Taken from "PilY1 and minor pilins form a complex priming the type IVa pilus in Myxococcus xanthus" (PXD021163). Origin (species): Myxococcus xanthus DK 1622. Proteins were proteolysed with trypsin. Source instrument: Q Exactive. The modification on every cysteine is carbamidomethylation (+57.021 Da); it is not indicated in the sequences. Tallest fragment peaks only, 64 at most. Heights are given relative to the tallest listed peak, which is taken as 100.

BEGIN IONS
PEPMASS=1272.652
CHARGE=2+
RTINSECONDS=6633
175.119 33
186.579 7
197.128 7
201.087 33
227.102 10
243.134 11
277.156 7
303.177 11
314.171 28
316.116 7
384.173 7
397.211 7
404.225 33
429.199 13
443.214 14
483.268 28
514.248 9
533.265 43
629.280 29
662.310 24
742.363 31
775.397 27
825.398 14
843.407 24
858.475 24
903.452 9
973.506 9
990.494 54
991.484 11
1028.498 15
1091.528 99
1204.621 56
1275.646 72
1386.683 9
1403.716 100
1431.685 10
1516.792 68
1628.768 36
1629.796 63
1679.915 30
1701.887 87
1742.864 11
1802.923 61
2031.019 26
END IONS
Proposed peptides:
* AELEADLTGQIQALTSQLEETQR	0.90
Modified residues: none; Molecular formula: C106H178N30O42; From protein: Adventurous-gliding motility protein Z (aglZ, Q1D823); Location: 604-626; Neutral mass: 2543.289 Da; Order not fixed by the main ion series: A1-E2, G9-Q10
Fragment ions: {"y1": 175.119, "b2": 201.087, "int(EL)": 243.134, "y2": 303.177, "b3": 314.171, "int(EAD)": 316.116, "y3": 404.225, "int(LEAD)": 429.199, "b4": 443.214, "b5": 514.248, "y4": 533.265, "b6": 629.280, "y5": 662.310, "b7": 742.363, "y6": 775.397, "b8-H2O": 825.398, "b8": 843.407, "y7": 903.452, "y8": 990.494, "b10": 1028.498, "y9": 1091.528, "y10": 1204.621, "y11": 1275.646, "y12-NH3": 1386.683, "y12": 1403.716, "y13": 1516.792, "y15": 1701.887, "y16": 1802.923, "y18": 2031.019}